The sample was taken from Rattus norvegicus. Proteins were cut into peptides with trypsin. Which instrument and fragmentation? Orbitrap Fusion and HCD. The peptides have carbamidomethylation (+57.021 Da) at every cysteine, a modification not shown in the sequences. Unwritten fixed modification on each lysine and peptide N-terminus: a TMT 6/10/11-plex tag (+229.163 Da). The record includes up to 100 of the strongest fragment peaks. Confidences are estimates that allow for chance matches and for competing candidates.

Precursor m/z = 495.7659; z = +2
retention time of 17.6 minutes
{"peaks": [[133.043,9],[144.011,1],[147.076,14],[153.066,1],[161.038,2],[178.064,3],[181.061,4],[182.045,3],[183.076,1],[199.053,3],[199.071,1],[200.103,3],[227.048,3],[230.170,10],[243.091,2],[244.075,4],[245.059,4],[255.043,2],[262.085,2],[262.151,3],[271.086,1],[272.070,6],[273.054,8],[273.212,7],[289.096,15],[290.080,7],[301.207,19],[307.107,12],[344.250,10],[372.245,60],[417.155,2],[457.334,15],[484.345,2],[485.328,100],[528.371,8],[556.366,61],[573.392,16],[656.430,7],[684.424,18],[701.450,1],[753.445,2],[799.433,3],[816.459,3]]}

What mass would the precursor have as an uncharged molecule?
Result 989.517 Da; calc: (m/z − 1.00728) × 2.

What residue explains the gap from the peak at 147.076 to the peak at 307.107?
Here the gap is 160.031, a match for cysteine (C) with carbamidomethylation with its residue mass of 160.031.

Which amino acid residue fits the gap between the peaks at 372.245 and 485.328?
Delta = 113.083; match: leucine or isoleucine (L/I) (residue mass 113.084).

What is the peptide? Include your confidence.
1. AALAQCQ (99%)

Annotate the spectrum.
485.328 (b3) | 556.366 (b4) | 372.245 (b2) | 301.207 (b1) | 684.424 (b5) | 289.096 (y2-H2O) | 457.334 (a3) | 147.076 (y1) | 307.107 (y2) | 230.170 (intact tag) | 344.250 (a2) | 133.043 (Imm-C(cam)) | 528.371 (a4) | 656.430 (a5) | 273.212 (a1) | 290.080 (y2-NH3) | 200.103 (internal AQ) | 417.155 (y3-H2O)

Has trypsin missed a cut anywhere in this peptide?
The peptide contains none.